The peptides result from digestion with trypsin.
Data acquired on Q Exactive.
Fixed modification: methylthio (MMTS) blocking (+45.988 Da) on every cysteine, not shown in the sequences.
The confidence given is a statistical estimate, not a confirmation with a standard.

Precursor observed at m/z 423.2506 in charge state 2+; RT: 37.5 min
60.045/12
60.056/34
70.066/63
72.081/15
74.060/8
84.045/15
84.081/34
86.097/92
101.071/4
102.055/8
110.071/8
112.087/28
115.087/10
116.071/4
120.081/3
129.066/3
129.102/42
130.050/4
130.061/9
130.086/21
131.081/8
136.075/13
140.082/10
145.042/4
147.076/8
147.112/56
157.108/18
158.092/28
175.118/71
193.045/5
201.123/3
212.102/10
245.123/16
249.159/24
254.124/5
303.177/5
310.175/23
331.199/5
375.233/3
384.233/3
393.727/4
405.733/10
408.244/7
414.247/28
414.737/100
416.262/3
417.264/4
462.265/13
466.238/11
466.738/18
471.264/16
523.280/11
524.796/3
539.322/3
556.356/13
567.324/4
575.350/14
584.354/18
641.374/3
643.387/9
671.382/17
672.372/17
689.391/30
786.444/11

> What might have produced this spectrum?
RNLSLSR
Assignment confidence: 0.99
Not ruled out: none found

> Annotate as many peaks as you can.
{"y1": 175.118, "y3": 375.233, "y4": 462.265, "y5": 575.350, "y6": 689.391, "b3": 384.233, "b4": 471.264, "b5": 584.354, "b6": 671.382, "y1-18": 157.108, "y1-17": 158.092, "y2-17": 245.123, "y6-17": 672.372, "b2-17": 254.124, "b5-17": 567.324, "a5": 556.356, "a6": 643.387, "parent-18^2": 414.247, "parent-17^2": 414.737, "internal LS": 201.123, "imm(S)": 60.045, "imm(L/I)": 86.097, "imm(R-17)": 112.087}

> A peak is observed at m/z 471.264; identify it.
m/z 471.264, ion b4, the first 4 residues (RNLS), charge 1+.